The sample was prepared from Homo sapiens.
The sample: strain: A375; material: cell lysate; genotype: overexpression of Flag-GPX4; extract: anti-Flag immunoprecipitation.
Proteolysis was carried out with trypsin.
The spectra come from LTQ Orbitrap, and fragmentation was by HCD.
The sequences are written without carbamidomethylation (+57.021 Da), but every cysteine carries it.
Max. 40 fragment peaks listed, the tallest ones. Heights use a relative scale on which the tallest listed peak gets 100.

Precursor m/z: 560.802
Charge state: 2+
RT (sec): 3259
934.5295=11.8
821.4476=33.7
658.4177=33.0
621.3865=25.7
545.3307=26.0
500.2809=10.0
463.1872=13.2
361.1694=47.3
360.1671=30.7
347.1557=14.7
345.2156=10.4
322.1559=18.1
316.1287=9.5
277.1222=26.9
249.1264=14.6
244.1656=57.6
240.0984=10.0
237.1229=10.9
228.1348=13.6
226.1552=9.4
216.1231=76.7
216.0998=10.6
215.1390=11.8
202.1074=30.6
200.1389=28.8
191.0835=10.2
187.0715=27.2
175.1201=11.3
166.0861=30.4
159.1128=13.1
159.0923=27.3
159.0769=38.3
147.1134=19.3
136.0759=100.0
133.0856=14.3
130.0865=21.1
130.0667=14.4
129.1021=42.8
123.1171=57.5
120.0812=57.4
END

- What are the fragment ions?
  147.1134 is y1, 244.1656 is y2, 345.2156 is y3, 545.3307 is y5, 658.4177 is y6, 821.4476 is y7, 934.5295 is y8, 187.0715 is b2, 463.1872 is b4, 129.1021 is y1-H2O, 130.0865 is y1-NH3, 226.1552 is y2-H2O, 159.0769 is a2

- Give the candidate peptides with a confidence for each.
  DALM(+31.99)ISLTPK - strong